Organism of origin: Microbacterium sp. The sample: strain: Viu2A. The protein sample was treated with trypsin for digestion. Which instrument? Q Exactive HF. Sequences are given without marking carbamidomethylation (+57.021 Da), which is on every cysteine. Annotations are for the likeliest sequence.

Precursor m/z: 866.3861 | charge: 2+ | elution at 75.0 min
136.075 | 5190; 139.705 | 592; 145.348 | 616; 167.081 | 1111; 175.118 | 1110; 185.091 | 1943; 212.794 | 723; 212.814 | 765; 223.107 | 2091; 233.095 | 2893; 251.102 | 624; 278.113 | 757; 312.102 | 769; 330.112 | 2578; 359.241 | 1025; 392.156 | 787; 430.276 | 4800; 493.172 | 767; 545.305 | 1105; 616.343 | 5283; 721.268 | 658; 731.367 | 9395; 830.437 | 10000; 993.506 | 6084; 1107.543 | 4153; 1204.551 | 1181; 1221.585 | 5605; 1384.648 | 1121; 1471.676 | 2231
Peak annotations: 136.075: imm(Y); 175.118: y1; 223.107: int SY-CO; 233.095: a2; 251.102: int SY; 278.113: int YN; 330.112: b3-H2O; 359.241: y3; 392.156: int YNN; 430.276: y4; 493.172: b4-H2O; 545.305: y5; 616.343: y6; 721.268: b6-H2O; 731.367: y7; 830.437: y8; 993.506: y9; 1107.543: y10; 1204.551: y11-NH3; 1221.585: y11; 1384.648: y12; 1471.676: y13
Potential peptides:
  EMSYNNYVDADAALR, probability 99%
PTMs: none
Molecular formula: C73H110N20O27S
Calculated monoisotopic mass: 1730.7570 Da
Error: +0.4 ppm
Intensity explained: 91%
Bonds covered: 12 of 14
Residues whose order the peaks leave open: E1-M2, A13-L14